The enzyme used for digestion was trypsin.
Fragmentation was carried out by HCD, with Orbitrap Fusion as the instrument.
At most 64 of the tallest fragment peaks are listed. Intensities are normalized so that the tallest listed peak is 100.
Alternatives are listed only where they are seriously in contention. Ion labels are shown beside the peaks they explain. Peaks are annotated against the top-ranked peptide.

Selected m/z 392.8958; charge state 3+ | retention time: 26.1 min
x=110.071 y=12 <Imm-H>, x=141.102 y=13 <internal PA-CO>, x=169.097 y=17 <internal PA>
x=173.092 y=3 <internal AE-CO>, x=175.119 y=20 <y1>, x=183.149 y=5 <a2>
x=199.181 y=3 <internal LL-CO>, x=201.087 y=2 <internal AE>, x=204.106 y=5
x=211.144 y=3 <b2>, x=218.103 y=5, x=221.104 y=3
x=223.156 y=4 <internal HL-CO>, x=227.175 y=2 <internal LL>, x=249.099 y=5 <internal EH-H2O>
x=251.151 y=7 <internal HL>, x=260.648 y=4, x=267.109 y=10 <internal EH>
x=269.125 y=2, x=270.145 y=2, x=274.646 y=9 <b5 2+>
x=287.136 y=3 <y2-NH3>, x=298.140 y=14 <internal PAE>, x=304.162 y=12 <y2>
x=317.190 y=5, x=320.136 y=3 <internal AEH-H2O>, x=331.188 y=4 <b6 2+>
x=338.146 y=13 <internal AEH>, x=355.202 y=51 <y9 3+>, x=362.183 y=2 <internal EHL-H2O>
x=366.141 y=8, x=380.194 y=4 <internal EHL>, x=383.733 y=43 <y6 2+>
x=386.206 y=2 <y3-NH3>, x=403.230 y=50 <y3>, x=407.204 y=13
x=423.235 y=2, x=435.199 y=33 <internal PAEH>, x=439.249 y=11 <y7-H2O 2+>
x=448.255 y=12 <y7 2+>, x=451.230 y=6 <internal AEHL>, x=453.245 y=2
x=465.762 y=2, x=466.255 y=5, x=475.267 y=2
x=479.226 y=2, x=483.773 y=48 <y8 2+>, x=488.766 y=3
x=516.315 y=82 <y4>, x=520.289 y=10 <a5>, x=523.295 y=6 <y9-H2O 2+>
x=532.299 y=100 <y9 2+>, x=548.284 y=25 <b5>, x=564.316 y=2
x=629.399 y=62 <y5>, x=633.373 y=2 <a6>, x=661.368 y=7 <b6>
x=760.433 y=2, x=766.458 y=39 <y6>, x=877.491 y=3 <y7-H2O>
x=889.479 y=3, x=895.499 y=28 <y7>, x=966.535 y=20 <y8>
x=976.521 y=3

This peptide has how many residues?
Its length is 10 residues.

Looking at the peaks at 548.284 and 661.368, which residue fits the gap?
The spacing of 113.084 matches leucine or isoleucine (L/I), whose residue mass is 113.084.

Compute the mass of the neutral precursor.
Evaluating 3 × (m/z − 1.00728) gives 1175.666 Da.

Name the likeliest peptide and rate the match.
LPAEHLLVER
How sure: 99%